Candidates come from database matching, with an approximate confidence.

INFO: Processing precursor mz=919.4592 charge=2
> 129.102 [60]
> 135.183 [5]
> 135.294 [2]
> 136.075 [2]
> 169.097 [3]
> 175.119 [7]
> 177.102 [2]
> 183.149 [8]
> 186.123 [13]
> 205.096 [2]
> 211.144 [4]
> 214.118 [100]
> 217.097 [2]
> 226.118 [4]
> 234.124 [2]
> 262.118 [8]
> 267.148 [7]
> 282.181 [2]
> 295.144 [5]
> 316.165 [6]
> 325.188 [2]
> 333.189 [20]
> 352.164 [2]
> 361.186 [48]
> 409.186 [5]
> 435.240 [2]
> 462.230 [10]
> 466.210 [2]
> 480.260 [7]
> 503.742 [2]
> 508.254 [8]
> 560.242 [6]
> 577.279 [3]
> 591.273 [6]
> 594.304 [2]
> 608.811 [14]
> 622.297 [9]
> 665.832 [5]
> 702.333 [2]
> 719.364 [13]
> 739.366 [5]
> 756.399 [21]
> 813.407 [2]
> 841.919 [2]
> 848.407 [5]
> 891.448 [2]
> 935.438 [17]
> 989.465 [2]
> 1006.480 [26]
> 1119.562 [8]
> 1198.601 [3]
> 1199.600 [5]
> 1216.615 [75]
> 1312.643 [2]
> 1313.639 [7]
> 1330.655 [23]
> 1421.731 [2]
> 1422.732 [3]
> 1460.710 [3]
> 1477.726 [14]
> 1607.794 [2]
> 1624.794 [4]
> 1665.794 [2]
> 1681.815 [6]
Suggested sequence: (+57.02)-VGFFNPIASEKEEGTR
Match probability: 0.90
PTMs: carbamidomethylation on the N-terminus
Chemical formula: C81H124N22O27
Mass error: +1.8 ppm
Bonds covered: 12 of 15
Source protein: Small ribosomal subunit protein bS16 (rpsP, P0A7T5)
Species: Escherichia coli
Order not shown by the fragments: P6-I7, E10-K11, G14-T15
Ion assignments: 129.102 = a1; 175.119 = y1; 177.102 = GF-CO internal; 183.149 = PI-CO internal; 186.123 = a2; 205.096 = GF internal; 211.144 = PI internal; 214.118 = b2; 234.124 = FN-CO internal; 262.118 = FN internal; 267.148 = FF-CO internal; 282.181 = PIA internal; 295.144 = FF internal; 325.188 = NPI internal; 333.189 = y3; 352.164 = GFF internal; 361.186 = b3; 409.186 = FFN internal; 462.230 = y4; 466.210 = GFFN internal; 480.260 = a4; 503.742 = y9²⁺; 508.254 = b4; 591.273 = y5; 594.304 = a5; 608.811 = y11²⁺; 622.297 = b5; 665.832 = y12²⁺; 739.366 = y13²⁺; 848.407 = y7; 935.438 = y8; 1006.480 = y9; 1198.601 = y11-H2O; 1216.615 = y11; 1312.643 = y12-H2O; 1313.639 = y12-NH3; 1330.655 = y12; 1460.710 = y13-NH3; 1477.726 = y13; 1624.794 = y14; 1681.815 = y15

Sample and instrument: Sample: Escherichia coli. Proteins were subjected to digestion with trypsin. Mass spectrometer Q Exactive, fragmentation HCD.